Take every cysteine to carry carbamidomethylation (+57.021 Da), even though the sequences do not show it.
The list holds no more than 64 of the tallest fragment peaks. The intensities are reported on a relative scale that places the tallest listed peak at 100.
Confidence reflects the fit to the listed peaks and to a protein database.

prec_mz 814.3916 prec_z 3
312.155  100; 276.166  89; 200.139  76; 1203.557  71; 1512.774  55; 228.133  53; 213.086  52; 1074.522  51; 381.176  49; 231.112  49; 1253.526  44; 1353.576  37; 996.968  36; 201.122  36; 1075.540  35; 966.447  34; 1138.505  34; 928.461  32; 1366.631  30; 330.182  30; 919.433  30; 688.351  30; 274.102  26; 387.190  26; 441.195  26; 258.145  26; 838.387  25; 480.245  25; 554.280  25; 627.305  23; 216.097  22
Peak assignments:
y(7)+: 838.387
y(8)+: 966.447
y(10)+: 1138.505
y(11)+: 1253.526
y(12)+: 1366.631
y(18)++: 996.968
b(9)+: 928.461
b(10)+: 1075.540
b(2)-H2O+: 231.112
b(3)-H2O+: 330.182
internal-TGD: 274.102
internal-PPAD: 381.176
internal-PPADV: 480.245
internal-PPADVF: 627.305
ID: FTVTPPADVFIDGDQRLNTGDY
Conf.: 0.90
Modified residues: none
Precursor error: -0.7 ppm
Matched intensity: 37%
Cleavages seen: 7 of 21
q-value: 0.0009
Protein: Photosystem II extrinsic protein U (psbU, P74765)
Order not fixed by the main ion series: F1-T4, P5-V9, G13-D14, R16-Y22

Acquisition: Organisms in this study: Synechococcus sp. and Picosynechococcus sp. PCC 7002. Digest: trypsin. Acquired on Q Exactive HF-X. Fragments with a clear isotope pattern were recalculated as singly charged ions.